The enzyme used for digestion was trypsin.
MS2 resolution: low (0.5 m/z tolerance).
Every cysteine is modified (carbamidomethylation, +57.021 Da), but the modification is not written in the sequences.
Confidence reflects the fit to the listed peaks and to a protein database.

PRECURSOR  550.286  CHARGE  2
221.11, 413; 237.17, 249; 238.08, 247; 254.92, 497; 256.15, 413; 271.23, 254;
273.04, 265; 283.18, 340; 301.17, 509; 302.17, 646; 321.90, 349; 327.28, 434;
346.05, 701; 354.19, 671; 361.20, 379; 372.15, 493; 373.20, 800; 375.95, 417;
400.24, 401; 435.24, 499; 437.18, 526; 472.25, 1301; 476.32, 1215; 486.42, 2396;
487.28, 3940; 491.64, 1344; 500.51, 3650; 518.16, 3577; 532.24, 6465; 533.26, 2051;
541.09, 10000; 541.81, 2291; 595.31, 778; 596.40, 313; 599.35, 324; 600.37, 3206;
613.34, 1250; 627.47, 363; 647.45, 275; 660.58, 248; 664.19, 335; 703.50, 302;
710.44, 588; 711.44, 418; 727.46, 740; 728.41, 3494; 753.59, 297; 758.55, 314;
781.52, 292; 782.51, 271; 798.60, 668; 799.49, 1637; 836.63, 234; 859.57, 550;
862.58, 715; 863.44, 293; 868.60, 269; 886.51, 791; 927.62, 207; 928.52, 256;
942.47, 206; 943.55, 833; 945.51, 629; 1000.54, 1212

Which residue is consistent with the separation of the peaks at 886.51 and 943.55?
The gap amounts to 57.04; the matching residue is glycine (G) at residue mass 57.02.

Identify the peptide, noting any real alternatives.
VGGSAQINAM[Oxidation]K[Label:13C(6)15N(2)] [near certain]

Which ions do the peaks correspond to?
283.18: b(4)-H2O, 301.17: b(4), 302.17: y(2), 354.19: b(5)-H2O, 372.15: b(5), 373.20: y(3), 472.25: y(9)^2 or a(6), 487.28: y(4), 541.09: parent-H2O^2, 595.31: b(7)-H2O, 600.37: y(5), 613.34: b(7), 727.46: b(8), 728.41: y(6), 798.60: b(9), 799.49: y(7), 886.51: y(8), 928.52: b(10)-NH3, 943.55: y(9), 945.51: b(10), 1000.54: y(10)

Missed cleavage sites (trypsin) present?
No missed cleavages.

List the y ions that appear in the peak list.
y2, y3, y4, y5, y6, y7, y8, y9 and y10.